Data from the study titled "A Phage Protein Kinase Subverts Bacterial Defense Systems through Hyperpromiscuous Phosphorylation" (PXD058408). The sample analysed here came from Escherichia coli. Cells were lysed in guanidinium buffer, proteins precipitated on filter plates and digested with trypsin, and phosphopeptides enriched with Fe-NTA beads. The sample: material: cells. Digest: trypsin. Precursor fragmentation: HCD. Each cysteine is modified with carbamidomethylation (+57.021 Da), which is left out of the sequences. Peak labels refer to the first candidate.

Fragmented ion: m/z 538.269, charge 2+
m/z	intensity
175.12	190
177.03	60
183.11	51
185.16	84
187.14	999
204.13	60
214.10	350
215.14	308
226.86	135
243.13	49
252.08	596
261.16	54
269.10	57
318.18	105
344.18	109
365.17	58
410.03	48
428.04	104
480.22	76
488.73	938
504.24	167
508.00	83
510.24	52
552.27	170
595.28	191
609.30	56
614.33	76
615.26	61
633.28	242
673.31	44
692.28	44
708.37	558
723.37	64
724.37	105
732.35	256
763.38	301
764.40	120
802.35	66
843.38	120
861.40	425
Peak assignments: 204.13 y2 +GK | 318.18 y3 +N | 504.24 y5 +GE | 633.28 y6 +E | 732.35 y7 +V | 861.40 y8 +E | 215.14 b2 +TL | 344.18 b3 +E | 843.38 y8-18 | 187.14 a2
Putative peptide: TLEVEGENGK
Match probability: 99%
PTMs: none | Theoretical neutral mass: 1074.5193 Da | Share of listed intensity explained: 37% | Bonds covered: 6 of 9 | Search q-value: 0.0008 | Source protein: Dihydrolipoyl dehydrogenase (lpdA, P0A9P2) | Position in protein: 124-133